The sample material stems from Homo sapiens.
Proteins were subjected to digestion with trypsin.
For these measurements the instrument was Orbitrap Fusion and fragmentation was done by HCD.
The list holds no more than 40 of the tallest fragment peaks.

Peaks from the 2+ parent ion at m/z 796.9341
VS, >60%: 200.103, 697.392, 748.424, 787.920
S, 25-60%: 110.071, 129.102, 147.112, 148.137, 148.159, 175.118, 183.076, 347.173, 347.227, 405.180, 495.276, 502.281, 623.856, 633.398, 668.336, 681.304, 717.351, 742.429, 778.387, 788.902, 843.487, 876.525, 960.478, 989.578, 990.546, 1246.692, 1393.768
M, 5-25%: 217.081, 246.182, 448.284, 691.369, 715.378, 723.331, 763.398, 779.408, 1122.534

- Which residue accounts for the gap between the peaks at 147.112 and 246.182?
  The gap amounts to 99.070; the matching residue is valine (V) at residue mass 99.068.

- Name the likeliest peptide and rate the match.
  AQFEQLKDGKTTVK (0.99)

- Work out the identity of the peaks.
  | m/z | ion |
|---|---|
| 129.102 | y1-H2O |
| 147.112 | y1 |
| 183.076 | b2-NH3 |
| 200.103 | b2 |
| 246.182 | y2 |
| 347.173 | b3 |
| 347.227 | y3 |
| 405.180 | int. QFE |
| 448.284 | y4 |
| 623.856 | y11(2+) |
| 633.398 | y6 |
| 697.392 | y12(2+) |
| 715.378 | b13-NH3(2+) |
| 717.351 | b6 |
| 748.424 | y7 |
| 787.920 | parent-H2O(2+) |
| 876.525 | y8 |
| 960.478 | b8 |
| 1246.692 | y11 |
| 1393.768 | y12 |